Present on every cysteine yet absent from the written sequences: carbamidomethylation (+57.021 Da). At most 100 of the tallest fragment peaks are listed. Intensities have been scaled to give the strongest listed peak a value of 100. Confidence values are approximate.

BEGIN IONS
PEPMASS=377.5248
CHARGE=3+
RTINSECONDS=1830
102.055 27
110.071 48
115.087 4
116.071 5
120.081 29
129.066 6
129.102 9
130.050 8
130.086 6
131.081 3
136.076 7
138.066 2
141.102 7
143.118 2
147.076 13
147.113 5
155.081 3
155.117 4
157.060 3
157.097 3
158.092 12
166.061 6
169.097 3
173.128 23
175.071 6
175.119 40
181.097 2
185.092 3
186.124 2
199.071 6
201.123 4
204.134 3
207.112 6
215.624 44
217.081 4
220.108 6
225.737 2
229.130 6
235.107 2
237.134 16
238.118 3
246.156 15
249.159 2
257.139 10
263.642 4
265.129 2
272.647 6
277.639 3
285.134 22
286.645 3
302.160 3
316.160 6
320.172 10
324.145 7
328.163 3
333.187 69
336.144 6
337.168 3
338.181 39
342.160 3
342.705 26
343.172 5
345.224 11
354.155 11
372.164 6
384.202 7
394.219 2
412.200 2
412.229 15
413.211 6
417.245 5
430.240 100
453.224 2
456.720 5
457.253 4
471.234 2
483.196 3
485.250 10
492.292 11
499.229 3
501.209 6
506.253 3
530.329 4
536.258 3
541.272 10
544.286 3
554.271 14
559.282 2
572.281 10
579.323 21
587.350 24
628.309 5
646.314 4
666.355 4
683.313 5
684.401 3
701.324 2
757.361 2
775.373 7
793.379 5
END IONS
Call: TVHFSEPSAR
ID confidence: 99%
Next best: -
Modifications: none | Formula: C49H75N15O16 | Bonds covered: 8 of 9 | Measured neutral mass: 1129.553 Da
What each peak is: 175.119 is y1+, 246.156 is y2+, 333.187 is y3+, 430.240 is y4+, 215.624 is y4++, 559.282 is y5+, 646.314 is y6+, 793.379 is y7+, 201.123 is b2+, 338.181 is b3+, 485.250 is b4+, 572.281 is b5+, 286.645 is b5++, 701.324 is b6+, 158.092 is y1-NH3+, 229.130 is y2-NH3+, 316.160 is y3-NH3+, 412.229 is y4-H2O+, 413.211 is y4-NH3+, 207.112 is y4-NH3++, 541.272 is y5-H2O+, 628.309 is y6-H2O+, 775.373 is y7-H2O+, 456.720 is y8-H2O++, 506.253 is y9-H2O++, 320.172 is b3-H2O+, 554.271 is b5-H2O+, 277.639 is b5-H2O++, 683.313 is b6-H2O+, 342.160 is b6-H2O++, 173.128 is a2+, 457.253 is a4+, 544.286 is a5+, 157.097 is int(PS-CO), 185.092 is int(PS), 199.071 is int(SE-H2O), 217.081 is int(SE), 235.107 is int(FS), 237.134 is int(VH), 257.139 is int(HF-CO), 285.134 is int(HF), 354.155 is int(HFS-H2O), 372.164 is int(HFS), 384.202 is int(VHF), 471.234 is int(VHFS), 501.209 is int(HFSE), 102.055 is immonium E, 110.071 is immonium H, 120.081 is immonium F

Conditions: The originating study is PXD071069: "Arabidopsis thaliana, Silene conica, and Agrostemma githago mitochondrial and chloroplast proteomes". Recorded for this sample: organism: Arabidopsis thaliana; strain: Col-0; material: purified chloroplasts from rosette leaves; time: about 9 weeks after sowing; medium: potting mix, short day (10 h light); extract: PreOmics iST lysis, S-trap tryptic digest. Protease: trypsin. The measurements used Q Exactive HF as the mass spectrometer and HCD for fragmentation.